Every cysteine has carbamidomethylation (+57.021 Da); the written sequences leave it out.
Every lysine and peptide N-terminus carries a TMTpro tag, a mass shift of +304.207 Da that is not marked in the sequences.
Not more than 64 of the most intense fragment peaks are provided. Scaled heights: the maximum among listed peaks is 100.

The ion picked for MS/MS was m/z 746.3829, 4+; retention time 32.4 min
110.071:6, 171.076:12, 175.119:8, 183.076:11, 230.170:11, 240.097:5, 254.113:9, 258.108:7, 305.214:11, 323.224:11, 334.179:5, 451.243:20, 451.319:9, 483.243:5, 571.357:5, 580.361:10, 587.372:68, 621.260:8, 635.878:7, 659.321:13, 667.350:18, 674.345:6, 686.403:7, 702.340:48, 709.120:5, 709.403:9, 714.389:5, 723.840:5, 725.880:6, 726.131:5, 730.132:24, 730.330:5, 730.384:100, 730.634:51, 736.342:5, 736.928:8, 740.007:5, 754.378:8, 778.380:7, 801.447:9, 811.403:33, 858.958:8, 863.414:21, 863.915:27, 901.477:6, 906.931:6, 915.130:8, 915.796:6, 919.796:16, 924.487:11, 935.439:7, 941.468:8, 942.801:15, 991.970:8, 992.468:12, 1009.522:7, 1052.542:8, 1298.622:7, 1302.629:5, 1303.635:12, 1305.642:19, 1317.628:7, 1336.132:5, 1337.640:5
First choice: RM[Oxidation]QNDTAEN[Deamidated]ETTEKEEK
Match confidence: good
Theoretical neutral mass: 2981.5069 Da; Mass error: -1.5 ppm; Share of listed intensity explained: 31%; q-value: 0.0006; Neutral mass: 2981.502 Da; Order not shown by the fragments: R1-D5, T6-E8
Assignments:
305.214 cleaved tag
451.319 y1
483.243 b5++
571.357 y4++
580.361 y2
635.878 y5++
686.403 y6++
709.403 y3
730.384 precursor-CH4SO++++
730.634 precursor-CH4SO++++ 13C
736.928 y7++
801.447 y8++
858.958 y9++
901.477 b5-CH4SO
1009.522 y12++
1317.628 b9-CH4SO

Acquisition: Source species: Homo sapiens. Cleavage enzyme: trypsin. Data were collected with HCD fragmentation on Orbitrap Exploris 480.